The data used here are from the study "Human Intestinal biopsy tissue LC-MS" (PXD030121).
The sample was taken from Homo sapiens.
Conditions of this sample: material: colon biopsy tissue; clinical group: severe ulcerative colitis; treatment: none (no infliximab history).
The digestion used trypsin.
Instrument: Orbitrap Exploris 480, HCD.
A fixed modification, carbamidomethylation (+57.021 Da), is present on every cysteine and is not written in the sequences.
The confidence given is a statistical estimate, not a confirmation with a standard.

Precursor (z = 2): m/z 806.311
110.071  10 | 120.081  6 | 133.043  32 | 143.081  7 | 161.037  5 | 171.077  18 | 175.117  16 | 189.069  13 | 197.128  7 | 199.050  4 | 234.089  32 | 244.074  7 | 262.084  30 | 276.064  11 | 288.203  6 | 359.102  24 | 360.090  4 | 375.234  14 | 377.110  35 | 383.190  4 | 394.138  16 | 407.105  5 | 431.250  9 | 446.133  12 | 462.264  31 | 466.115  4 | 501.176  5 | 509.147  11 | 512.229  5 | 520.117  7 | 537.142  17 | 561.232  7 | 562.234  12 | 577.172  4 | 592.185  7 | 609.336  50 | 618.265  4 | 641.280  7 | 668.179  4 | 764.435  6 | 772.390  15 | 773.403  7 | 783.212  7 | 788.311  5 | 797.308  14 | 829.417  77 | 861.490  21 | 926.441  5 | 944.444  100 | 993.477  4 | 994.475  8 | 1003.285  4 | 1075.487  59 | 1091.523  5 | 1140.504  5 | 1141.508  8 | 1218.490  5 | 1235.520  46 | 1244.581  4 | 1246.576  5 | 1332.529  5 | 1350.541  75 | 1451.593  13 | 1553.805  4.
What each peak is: y1 = 175.12, y2 = 288.20, y3 = 375.23, y4 = 462.26, y5 = 609.34, y6 = 772.39, y7 = 829.42, y8 = 944.44, y9 = 1075.49, y10 = 1235.52, y10++ = 618.27, y11 = 1350.54, y12 = 1451.59, b2 = 262.08, b3 = 377.11, b4 = 537.14, b5 = 668.18, b6 = 783.21, b8 = 1003.29, y8-H2O = 926.44, y10-NH3 = 1218.49, y11-H2O = 1332.53, b2-H2O = 244.07, b3-H2O = 359.10, a1 = 133.04, a2 = 234.09, a4 = 509.15, precursor-H2O++ = 797.31, int DC = 276.06, int DCM = 407.11, F immonium = 120.08
Leading candidate: CTDCMDGYFSSLR (firm)
Formula: C65H98N18O24S3
Theoretical neutral mass: 1610.6163 Da
Share of listed intensity explained: 75%
Bonds covered: 12 of 12
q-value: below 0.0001
Source protein: Protein disulfide isomerase CRELD2 (CRELD2, Q6UXH1)
Location: 177-189
Specificity: one end was not made by the enzyme
Order not shown by the fragments: none